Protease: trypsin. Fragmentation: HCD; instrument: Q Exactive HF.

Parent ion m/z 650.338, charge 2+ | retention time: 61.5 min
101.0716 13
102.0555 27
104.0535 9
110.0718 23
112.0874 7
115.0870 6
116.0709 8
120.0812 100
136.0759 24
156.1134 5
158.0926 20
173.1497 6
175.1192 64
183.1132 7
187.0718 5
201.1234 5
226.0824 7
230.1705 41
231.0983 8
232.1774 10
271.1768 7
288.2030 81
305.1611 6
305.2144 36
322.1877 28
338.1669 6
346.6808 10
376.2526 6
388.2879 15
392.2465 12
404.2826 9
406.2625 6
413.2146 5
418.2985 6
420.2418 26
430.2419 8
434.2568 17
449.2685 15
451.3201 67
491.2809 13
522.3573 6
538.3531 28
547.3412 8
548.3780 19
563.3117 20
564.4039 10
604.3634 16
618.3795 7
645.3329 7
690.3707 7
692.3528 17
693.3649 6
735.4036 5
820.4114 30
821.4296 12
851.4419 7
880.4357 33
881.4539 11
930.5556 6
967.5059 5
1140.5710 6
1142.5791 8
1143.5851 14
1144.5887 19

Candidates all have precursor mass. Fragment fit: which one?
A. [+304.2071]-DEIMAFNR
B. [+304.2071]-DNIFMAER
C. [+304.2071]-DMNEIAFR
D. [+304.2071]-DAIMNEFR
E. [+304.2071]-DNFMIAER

Option: D; peptide: [+304.2071]-DAIMNEFR.

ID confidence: 99%
Peak annotations:
* 175.1192 = y1
* 322.1877 = y2
* 880.4357 = y7
* 420.2418 = b1
* 491.2809 = b2
* 604.3634 = b3
* 735.4036 = b4
* 158.0926 = y1-NH3
* 305.1611 = y2-NH3
* 392.2465 = a1
* 102.0555 = immonium E
* 104.0535 = immonium M
* 112.0874 = immonium R-NH3
* 120.0812 = immonium F
* 305.2144 = tag ion